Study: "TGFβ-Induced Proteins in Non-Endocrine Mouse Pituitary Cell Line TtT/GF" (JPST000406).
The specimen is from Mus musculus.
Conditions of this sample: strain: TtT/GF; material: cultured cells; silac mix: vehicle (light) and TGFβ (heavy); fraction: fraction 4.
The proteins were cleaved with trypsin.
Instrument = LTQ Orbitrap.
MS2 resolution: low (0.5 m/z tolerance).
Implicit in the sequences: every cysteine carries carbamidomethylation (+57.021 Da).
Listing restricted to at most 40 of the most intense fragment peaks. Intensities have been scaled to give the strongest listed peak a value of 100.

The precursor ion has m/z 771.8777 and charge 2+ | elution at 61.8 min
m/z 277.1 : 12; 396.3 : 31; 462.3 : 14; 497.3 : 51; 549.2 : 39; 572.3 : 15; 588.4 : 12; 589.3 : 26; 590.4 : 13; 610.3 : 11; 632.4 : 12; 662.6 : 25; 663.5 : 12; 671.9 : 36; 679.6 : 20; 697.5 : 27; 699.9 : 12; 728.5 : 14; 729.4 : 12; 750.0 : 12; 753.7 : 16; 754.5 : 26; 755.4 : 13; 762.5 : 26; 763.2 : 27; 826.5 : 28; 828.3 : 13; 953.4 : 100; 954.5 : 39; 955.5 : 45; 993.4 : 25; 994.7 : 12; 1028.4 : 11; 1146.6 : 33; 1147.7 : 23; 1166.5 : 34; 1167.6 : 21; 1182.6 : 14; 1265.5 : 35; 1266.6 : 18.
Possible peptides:
1. SLCNLEESITSAGR[Label:13C(6)] (0.99)
Elemental formula: C55[13C]6H105N19O25S | Calculated monoisotopic mass: 1541.7451 Da | Error: -2.8 ppm | Explained intensity: 32% | From protein: Protein FAM98B (Fam98b, Q80VD1) | Location: 61-74 | Organism: Mus musculus | Measured neutral mass: 1541.741 Da
What each peak is:
396.3 y4
497.3 y5
588.4 b5
610.3 y6
671.9 y12^2
697.5 y7
728.5 y13^2
763.2 p-H2O^2
826.5 y8
828.3 b7-H2O
955.5 y9
1182.6 y11